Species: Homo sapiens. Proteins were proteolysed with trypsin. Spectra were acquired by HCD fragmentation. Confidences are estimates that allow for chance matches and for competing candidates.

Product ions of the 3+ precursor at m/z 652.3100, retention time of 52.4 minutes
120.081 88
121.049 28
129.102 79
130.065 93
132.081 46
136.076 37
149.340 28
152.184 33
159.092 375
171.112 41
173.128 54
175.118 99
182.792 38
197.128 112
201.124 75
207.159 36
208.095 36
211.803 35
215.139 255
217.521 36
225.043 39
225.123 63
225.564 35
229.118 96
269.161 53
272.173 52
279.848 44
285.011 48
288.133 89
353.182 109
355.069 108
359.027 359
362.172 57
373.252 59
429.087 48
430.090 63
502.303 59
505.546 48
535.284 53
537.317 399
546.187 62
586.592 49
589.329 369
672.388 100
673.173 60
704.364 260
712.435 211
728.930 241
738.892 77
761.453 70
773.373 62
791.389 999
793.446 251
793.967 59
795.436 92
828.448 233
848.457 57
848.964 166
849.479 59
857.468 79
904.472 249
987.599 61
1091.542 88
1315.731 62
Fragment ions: imm. F 120.081, imm. W 159.092, y1 175.118, y3 373.252, y4 502.303, b5-17 546.187, y5 589.329, y6 704.364, y7-18 773.373, y7 791.389, y8 904.472
Top hit: GDNFETVTWLSDSEVVR with an M+1 precursor
ID confidence: fair, 70%
Other possibilities: GDN[Deamidated]FETVTWLSDSEVVR - speculative, 20%
Either deamidation, or the instrument picked a heavier isotope.
Precursor neutral mass: 1953.908 Da (M+1 peak)